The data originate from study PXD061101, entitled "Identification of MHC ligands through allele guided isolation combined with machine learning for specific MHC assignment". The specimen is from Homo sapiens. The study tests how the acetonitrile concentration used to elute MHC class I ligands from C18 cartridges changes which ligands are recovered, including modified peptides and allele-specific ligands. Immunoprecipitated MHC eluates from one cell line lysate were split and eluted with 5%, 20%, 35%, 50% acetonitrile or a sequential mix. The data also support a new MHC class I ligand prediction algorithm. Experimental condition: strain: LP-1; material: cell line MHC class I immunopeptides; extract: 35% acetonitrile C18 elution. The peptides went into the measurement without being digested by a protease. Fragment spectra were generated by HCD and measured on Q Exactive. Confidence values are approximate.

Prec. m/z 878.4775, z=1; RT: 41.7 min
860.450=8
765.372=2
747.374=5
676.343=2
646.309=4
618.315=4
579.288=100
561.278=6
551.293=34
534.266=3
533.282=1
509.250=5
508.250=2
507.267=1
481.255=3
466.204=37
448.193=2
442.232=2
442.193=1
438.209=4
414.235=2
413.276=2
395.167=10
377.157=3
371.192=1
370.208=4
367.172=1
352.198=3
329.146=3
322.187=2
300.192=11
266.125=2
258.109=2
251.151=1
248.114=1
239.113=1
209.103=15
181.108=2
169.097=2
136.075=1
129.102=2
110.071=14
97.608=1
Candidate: HAGEAIPAL
Certainty: probable
Next best: -
PTMs: none | Calculated monoisotopic mass: 877.4658 Da | Backbone bonds with an ion: 7 of 8 | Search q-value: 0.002 | From protein: Importin-4 (IPO4, Q8TEX9) | Organism: Homo sapiens | Measured neutral mass: 877.470 Da | Order not fixed by the main ion series: H1-A2
Fragment ions:
mz,ion
300.192,y3
413.276,y4
209.103,b2
266.125,b3
395.167,b4
466.204,b5
579.288,b6
676.343,b7
747.374,b8
377.157,b4-H2O
448.193,b5-H2O
561.278,b6-H2O
181.108,a2
367.172,a4
438.209,a5
551.293,a6
169.097,int. PA
258.109,int. AGE
329.146,int. AGEA
371.192,int. GEAI
110.071,immonium H